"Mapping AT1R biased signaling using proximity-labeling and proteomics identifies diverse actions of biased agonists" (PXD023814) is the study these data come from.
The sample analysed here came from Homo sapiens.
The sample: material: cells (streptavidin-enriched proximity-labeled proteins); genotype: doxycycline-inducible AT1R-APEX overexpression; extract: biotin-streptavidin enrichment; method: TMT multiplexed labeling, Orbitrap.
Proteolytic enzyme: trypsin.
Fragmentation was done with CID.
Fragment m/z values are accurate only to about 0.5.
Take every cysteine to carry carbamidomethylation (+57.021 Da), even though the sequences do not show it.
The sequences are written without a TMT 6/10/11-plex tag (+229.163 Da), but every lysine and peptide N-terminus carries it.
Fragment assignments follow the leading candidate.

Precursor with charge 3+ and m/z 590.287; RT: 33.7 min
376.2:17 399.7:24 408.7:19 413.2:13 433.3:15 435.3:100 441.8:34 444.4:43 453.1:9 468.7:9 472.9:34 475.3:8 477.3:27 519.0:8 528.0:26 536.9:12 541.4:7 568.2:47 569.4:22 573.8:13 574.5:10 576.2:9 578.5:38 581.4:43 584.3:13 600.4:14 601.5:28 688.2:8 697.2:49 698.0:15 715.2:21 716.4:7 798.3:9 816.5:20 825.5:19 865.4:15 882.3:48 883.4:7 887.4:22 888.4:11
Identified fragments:
y6(2+): 413.2
b6-H2O(2+): 435.3
y7(2+): 441.8
b6(2+): 444.4
y3: 453.1
b7(2+): 472.9
y8(2+): 477.3
y9(2+) or b8-H2O(2+): 528.0
b8(2+): 536.9
y4: 568.2
y4 M+1: 569.4
prec-H2O(3+): 584.3
b3: 600.4
b9(2+): 601.5
y5: 697.2
y5 M+1: 698.0
b4: 715.2
b4 M+1: 716.4
b5-H2O or b12(2+): 798.3
b5: 816.5
y6: 825.5
y7: 882.3
y7 M+1: 883.4
b6: 887.4
b6 M+1: 888.4
Suggested sequence: ALWDTAGQEDYDR (confident)
Modifications: only the fixed ones; Backbone bonds with an ion: 8 of 12; Precursor neutral mass: 1767.839 Da; Termini: one end was not made by the enzyme; Stretches of unproven order: A1-W3, Y11-R13